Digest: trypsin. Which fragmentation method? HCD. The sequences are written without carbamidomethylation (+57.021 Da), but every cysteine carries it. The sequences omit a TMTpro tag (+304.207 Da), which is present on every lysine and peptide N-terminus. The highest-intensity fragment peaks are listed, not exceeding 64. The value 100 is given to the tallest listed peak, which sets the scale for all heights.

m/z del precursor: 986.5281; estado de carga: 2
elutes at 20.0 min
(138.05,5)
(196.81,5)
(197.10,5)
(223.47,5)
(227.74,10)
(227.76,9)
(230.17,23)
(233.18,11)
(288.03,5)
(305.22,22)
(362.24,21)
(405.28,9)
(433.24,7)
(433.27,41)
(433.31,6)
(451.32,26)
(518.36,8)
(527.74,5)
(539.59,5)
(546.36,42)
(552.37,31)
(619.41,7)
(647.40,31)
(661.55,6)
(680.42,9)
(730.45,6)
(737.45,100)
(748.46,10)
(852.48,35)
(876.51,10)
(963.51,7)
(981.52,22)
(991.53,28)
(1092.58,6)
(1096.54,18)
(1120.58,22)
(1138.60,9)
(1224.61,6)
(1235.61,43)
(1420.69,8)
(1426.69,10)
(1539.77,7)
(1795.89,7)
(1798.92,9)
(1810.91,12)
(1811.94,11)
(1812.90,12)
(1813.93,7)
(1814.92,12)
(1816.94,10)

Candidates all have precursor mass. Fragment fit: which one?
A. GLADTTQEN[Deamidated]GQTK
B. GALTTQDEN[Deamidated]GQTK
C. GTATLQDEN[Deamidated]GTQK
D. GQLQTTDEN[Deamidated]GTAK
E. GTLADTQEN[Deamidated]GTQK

Final answer: B, GALTTQDEN[Deamidated]GQTK.

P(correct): 99%
Marked peaks: 451.32 = y(1); 552.37 = y(2); 680.42 = y(3); 737.45 = y(4); 852.48 = y(5); 981.52 = y(6); 1096.54 = y(7); 1224.61 = y(8); 1426.69 = y(10); 1539.77 = y(11); 362.24 = b(1); 433.27 = b(2); 546.36 = b(3); 647.40 = b(4); 748.46 = b(5); 876.51 = b(6); 991.53 = b(7); 1120.58 = b(8); 1235.61 = b(9); 1420.69 = b(11); 433.31 = y(1)-18; 963.51 = y(6)-18; 730.45 = b(5)-18; 405.28 = a(2); 518.36 = a(3); 619.41 = a(4); 1092.58 = a(8); 305.22 = whole tag